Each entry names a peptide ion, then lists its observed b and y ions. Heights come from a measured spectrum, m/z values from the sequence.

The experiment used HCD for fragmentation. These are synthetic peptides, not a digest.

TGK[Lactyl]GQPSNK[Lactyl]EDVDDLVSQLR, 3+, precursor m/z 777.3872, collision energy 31
175.119  100 y1
288.203  30 y2
359.193  34 b3
416.214  17 b4
416.262  12 y3
503.294  87 y4
521.762  7 b9 2+
544.273  60 b5
602.362  62 y5
643.797  1 b11 2+
693.331  3 b12 2+
715.446  26 y6
728.357  3 b7
744.881  2 y12 2+
808.358  4 b14 2+
830.473  36 y7
842.400  44 b8
864.900  1 b15 2+
893.945  4 y15 2+
914.434  4 b16 2+
945.500  62 y8
1042.516  4 b9
1044.568  13 y9
1159.595  34 y10
1171.559  10 b10
1286.586  9 b11
1288.638  18 y11
1385.654  2 b12
1488.754  1 y12
1500.681  2 b13
1615.708  5 b14

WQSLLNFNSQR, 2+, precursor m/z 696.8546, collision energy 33
175.119  14 y1
303.178  2 y2
315.145  18 b2
390.210  6 y3
402.177  8 b3
504.252  10 y4
651.321  11 y5
765.364  37 y6
878.448  34 y7
991.532  19 y8
1078.564  100 y9
1206.623  13 y10

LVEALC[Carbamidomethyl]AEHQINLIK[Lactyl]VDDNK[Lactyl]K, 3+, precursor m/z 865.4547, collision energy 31
147.113  10 y1
213.160  100 b2
342.202  35 b3
347.229  20 y2
395.701  2 y6 2+
413.239  30 b4
461.272  27 y3
495.759  14 y7 2+
526.324  12 b5
552.301  10 y8 2+
576.299  47 y4
608.843  2 y9 2+
691.326  70 y5
722.406  1 y11 2+
786.436  1 y12 2+
790.394  78 y6
854.965  4 y13 2+
919.486  7 y14 2+
955.005  1 y15 2+
990.510  96 y7
1010.033  1 b17 2+
1103.594  35 y8
1216.678  11 y9
1330.721  16 y10
1443.805  5 y11
1571.864  4 y12
1604.846  1 b14
1708.923  3 y13
1909.003  1 y15

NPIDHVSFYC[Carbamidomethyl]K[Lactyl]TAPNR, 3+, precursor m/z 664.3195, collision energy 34
175.119  18 y1
193.611  4 y3 2+
212.103  5 b2
229.130  2 y4 2+
289.162  4 y2
325.187  4 b3
338.674  1 b6 2+
379.711  4 y6 2+
382.190  2 b7 2+
386.215  56 y3
440.214  5 b4
455.725  1 b8 2+
457.252  53 y4
459.727  1 y7 2+
537.256  1 b9 2+
558.299  100 y5
577.273  11 b5
676.341  16 b6
758.416  48 y6
763.373  10 b7
910.442  15 b8
938.954  15 y15 2+
1073.505  18 b9

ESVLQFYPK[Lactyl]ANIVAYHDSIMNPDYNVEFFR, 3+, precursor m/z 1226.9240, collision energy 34
175.119  53 y1
217.082  24 b2
316.150  53 b3
704.361  19 b6
811.410  16 y6
974.473  84 y7
1089.500  18 y8
1186.553  100 y9
1300.596  36 y10
1406.674  40 y23 2+
1431.636  40 y11
1544.720  22 y12
1631.752  33 y13
1883.838  29 y15

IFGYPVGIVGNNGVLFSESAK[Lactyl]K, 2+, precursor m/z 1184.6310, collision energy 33
147.113  10 y1
261.160  69 b2
318.181  84 b3
347.229  62 y2
418.266  13 y3
481.245  10 b4
505.298  36 y4
721.373  100 y6
868.441  54 y7
981.525  36 y8
1137.615  70 y10

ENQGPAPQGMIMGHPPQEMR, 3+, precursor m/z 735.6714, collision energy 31
175.119  67 y1
218.105  1 y3 2+
244.093  27 b2
306.159  21 y2
372.151  4 b3
379.187  12 y6 2+
429.173  6 b4
435.202  9 y3
447.716  1 y7 2+
541.747  2 y9 2+
563.261  27 y4
597.263  5 b6
598.289  3 y10 2+
660.313  11 y5
663.809  10 y11 2+
692.320  16 y12 2+
694.315  2 b7
724.824  5 b14 2+
756.349  13 y13 2+
757.366  100 y6
804.876  79 y14 2+
821.877  2 b16 2+
840.394  11 y15 2+
885.906  8 b17 2+
888.921  16 y16 2+
894.425  11 y7
917.431  21 y17 2+
950.427  4 b18 2+
951.447  27 y8
1082.487  14 y9
1195.571  5 y10
1383.633  13 y12
1608.744  6 y14

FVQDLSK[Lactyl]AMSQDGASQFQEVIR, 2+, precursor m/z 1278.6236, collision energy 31
175.119  54 y1
247.144  9 b2
288.203  45 y2
375.203  11 b3
387.271  19 y3
490.230  77 b4
516.314  43 y4
603.314  37 b5
644.373  52 y5
690.346  13 b6
791.441  25 y6
890.462  8 b7
919.500  18 y7
961.499  28 b8
1006.532  57 y8
1085.491  13 b19 2+
1091.526  2 y19 2+
1092.539  9 b9
1134.590  41 y10
1155.555  7 y20 2+
1179.571  1 b10
1249.617  28 y11
1377.676  15 y12
1464.708  100 y13
1595.748  38 y14
1666.785  50 y15
1866.901  10 y16
1953.933  6 y17

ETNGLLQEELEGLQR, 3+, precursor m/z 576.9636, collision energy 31
175.119  35 y1
208.634  2 y3 2+
231.098  15 b2
237.145  4 y4 2+
303.178  18 y2
345.140  3 b3
358.208  9 y6 2+
416.262  7 y3
473.283  100 y4
487.251  11 y8 2+
515.246  16 b5
602.326  83 y5
628.330  10 b6
664.364  1 y11 2+
715.410  52 y6
756.389  4 b7
844.452  29 y7
885.431  3 b8
973.495  29 y8
1014.474  5 b9
1101.553  3 y9
1127.558  1 b10
1214.638  1 y10

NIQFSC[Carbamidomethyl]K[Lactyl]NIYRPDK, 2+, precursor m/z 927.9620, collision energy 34
147.113  65 y1
228.134  84 b2
262.140  100 y2
356.193  74 b3
359.193  51 y3
515.294  41 y4
678.357  58 y5
791.441  29 y6
905.484  46 y7
1105.600  32 y8

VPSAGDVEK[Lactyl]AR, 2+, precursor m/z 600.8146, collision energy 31
175.119  35 y1
197.128  20 b2
246.156  2 y2
284.160  8 b3
412.219  1 b5
423.719  1 y7 2+
446.272  10 y3
459.238  1 y8 2+
502.754  1 y9 2+
527.246  3 b6
551.280  100 y10 2+
575.315  13 y4
674.383  12 y5
755.357  3 b8
789.410  8 y6
846.432  32 y7
917.469  36 y8
1004.501  53 y9
1101.553  13 y10

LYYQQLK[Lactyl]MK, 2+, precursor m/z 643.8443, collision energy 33
147.113  24 y1
277.155  53 b2
278.153  24 y2
440.218  5 b3
478.269  54 y3
591.353  36 y4
696.335  5 b5
719.412  52 y5
847.471  41 y6
1010.534  100 y7
1173.597  20 y8

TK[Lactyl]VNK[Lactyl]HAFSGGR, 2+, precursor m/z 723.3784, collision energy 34
175.119  43 y1
232.140  6 y2
289.162  12 y3
302.171  99 b2
366.183  4 y7 2+
376.194  36 y4
401.239  29 b3
466.241  8 y8 2+
515.282  9 b4
523.262  65 y5
572.797  25 y10 2+
594.299  73 y6
672.855  25 y11 2+
715.398  10 b5
731.358  93 y7
852.457  11 b6
923.495  11 b7
931.474  39 y8
1045.517  94 y9
1070.563  6 b8
1144.586  100 y10